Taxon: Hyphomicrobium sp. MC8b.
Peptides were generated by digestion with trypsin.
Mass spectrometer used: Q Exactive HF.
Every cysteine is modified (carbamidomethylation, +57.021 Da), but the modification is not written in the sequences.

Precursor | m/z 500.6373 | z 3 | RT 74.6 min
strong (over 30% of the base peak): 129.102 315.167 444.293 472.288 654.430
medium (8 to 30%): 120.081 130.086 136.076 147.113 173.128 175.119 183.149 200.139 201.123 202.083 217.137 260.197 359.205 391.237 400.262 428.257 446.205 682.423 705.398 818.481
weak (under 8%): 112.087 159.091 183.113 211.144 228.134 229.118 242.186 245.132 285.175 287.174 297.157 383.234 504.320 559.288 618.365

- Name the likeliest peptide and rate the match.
  RTTIPILSNIMLK
Est. probability: 0.99

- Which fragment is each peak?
  472.288 b4, 444.293 a4, 129.102 y1-H2O, 315.167 internal LSN, 654.430 a6, 359.205 b3, 682.423 b6, 818.481 y7, 147.113 y1, 391.237 y3, 705.398 y6, 260.197 y2, 130.086 y1-NH3, 446.205 internal SNIM, 228.134 b4-NH3++, 504.320 y4, 242.186 y2-H2O, 297.157 internal LSN-H2O, 618.365 y5, 285.175 b5++, 112.087 Imm-R-NH3

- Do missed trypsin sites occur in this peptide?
  1, on the C-terminal side of R1.

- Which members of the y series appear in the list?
  y1, y2, y3, y4, y5, y6 and y7.